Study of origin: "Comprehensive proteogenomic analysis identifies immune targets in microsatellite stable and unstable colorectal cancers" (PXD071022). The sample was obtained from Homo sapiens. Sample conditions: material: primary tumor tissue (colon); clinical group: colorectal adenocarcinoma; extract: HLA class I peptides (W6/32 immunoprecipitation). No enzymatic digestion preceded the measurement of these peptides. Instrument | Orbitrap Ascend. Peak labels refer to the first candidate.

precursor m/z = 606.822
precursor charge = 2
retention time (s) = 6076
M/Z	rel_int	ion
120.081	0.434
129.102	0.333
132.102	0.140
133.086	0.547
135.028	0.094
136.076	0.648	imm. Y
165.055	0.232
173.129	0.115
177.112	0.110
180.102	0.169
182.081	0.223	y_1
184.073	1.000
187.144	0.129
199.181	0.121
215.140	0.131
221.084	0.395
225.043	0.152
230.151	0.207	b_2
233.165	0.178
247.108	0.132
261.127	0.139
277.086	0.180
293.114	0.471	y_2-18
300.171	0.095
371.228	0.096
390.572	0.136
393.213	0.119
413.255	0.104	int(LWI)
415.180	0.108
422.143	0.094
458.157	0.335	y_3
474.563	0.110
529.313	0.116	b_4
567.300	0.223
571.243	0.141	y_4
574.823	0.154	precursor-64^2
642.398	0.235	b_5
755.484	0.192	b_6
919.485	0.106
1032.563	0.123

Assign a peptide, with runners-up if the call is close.
TKLWIIM[Oxidation]EY 0.99

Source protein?
Serine/threonine-protein kinase 24 (STK24, Q9Y6E0), residues 105 to 113 (other genes whose proteins hold it: 1).

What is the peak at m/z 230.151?
Identity of m/z 230.151: b_2 - the first 2 residues (TK), charge 1+.

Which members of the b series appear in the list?
b2, b4, b5 and b6.

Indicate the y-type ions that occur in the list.
y1, y3 and y4.